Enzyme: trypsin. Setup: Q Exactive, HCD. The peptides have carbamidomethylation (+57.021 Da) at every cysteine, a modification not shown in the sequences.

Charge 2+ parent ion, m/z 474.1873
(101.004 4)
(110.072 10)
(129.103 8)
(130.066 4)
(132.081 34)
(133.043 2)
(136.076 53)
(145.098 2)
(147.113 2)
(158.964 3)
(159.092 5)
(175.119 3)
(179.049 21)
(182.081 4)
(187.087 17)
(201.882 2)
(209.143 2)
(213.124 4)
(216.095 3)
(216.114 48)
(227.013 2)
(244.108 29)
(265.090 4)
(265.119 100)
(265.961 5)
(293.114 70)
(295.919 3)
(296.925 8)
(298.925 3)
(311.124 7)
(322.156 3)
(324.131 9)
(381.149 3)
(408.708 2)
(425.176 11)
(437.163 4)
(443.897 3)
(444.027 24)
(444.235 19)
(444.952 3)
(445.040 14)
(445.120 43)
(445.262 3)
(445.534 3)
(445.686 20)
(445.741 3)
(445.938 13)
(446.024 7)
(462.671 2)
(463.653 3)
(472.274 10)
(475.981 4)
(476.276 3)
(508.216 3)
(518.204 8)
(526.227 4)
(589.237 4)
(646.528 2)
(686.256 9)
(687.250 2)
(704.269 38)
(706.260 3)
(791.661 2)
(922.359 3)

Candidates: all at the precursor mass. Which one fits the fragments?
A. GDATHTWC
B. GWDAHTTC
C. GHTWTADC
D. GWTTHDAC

GWDAHTTC (B). Compare the matched b and y ions: 2 for A, 6 for B, 1 for C and 3 for D.

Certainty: 99%
Annotation:
- a2, 216.114
- y6, 704.269
- b2, 244.108
- y1, 179.049
- internal DAHT, 425.176
- Imm-H, 110.072
- y6-18, 686.256
- internal DAH, 324.131
- y4, 518.204
- Imm-W, 159.092
- y5, 589.237
- y3, 381.149
- Imm-C(cam), 133.043